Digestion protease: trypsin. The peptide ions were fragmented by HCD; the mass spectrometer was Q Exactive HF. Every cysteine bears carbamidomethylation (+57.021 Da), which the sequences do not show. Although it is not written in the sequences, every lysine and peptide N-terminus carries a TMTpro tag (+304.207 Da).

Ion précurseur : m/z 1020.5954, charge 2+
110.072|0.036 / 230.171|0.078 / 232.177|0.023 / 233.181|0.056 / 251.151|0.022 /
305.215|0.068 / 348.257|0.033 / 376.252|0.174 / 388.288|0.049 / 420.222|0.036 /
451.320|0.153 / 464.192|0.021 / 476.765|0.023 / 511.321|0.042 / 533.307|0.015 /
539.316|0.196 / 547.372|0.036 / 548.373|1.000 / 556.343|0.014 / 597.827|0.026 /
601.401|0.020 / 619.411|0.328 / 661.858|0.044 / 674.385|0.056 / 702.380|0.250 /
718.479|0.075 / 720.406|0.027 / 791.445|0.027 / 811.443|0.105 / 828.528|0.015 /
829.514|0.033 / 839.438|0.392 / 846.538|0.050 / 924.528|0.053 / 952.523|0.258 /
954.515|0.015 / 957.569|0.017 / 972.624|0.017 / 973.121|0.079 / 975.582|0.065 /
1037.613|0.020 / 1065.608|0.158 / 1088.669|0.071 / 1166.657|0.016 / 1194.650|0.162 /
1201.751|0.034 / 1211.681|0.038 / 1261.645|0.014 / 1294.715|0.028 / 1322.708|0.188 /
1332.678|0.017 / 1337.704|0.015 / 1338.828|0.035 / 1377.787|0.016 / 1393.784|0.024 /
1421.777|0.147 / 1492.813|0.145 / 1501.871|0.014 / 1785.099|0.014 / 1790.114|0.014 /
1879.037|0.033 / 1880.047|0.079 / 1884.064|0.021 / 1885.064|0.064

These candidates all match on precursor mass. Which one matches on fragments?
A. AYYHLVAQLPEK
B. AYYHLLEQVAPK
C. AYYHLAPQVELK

Best fit: B
Matched b and y fragment ions: 10 for A, 22 for B and 11 for C.

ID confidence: high
Assignments: y1 +K at 451.320, y2 +P at 548.373, y3 +A at 619.411, y4 +V at 718.479, y5 +Q at 846.538, y6 +E at 975.582, y7 +L at 1088.669, y8 +L at 1201.751, y10 +YH at 1501.871, b1 +A at 376.252, b2 +Y at 539.316, b3 +Y at 702.380, b4 +H at 839.438, b5 +L at 952.523, b6 +L at 1065.608, b6++ at 533.307, b7 +E at 1194.650, b7++ at 597.827, b8 +Q at 1322.708, b8++ at 661.858, b9 +V at 1421.777, b10 +A at 1492.813, y3-H2O at 601.401, y5-NH3 at 829.514, y6-H2O at 957.569, a1 at 348.257, a2 at 511.321, a3 at 674.385, a4 at 811.443, a5 at 924.528, a6 at 1037.613, a7 at 1166.657, a8 at 1294.715, a9 at 1393.784, internal-HL at 251.151, internal-YYH at 464.192, H immonium at 110.072, cleaved tag at 305.215